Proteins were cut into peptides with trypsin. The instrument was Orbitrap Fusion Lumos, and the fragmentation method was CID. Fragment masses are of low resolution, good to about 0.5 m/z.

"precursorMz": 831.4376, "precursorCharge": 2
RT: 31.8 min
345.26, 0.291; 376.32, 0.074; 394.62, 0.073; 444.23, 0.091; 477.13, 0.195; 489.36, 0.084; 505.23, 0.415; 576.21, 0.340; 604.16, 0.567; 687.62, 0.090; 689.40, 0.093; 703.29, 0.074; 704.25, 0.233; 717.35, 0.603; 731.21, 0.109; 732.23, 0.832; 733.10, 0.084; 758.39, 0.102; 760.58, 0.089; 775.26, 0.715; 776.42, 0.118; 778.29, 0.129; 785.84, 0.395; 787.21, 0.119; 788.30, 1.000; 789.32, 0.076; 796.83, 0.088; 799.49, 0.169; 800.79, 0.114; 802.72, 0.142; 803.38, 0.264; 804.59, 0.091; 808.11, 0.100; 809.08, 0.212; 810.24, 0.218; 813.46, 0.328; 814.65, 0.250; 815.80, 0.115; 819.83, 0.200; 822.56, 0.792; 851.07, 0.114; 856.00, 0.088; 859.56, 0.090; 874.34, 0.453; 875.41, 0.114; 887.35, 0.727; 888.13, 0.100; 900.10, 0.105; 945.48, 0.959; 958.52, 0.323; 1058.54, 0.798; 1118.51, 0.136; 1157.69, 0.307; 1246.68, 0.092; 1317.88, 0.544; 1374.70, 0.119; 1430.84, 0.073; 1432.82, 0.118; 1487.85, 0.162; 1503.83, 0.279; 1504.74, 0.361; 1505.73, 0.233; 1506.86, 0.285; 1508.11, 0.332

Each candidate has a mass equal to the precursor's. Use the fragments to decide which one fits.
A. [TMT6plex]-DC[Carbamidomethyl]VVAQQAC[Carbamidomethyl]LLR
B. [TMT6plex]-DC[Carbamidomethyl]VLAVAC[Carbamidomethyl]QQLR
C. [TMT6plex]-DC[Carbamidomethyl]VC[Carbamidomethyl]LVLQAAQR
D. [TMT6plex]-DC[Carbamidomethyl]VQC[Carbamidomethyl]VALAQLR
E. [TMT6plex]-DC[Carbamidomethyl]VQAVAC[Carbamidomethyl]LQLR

Best fit: B

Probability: 0.99
Identified fragments: y5 704.25; y6 +A 775.26; y7 +V 874.34; y8 +A 945.48; y9 +L 1058.54; y10 +V 1157.69; y11 +C[Carbamidomethyl] 1317.88; b1 +[TMT6plex]-D 345.26; b2 +C[Carbamidomethyl] 505.23; b3 +V 604.16; b4 +L 717.35; b5 +A 788.30; b6 +V 887.35; b7 +A 958.52; b8 +C[Carbamidomethyl] 1118.51; b9 +Q 1246.68; b10 +Q 1374.70; b11 +L 1487.85; y6-NH3 758.39; a2 477.13; a3 576.21; a4 689.40; prec-H2O++ 822.56; y6 iso1 776.42; b5 iso1 789.32; y7 iso1 875.41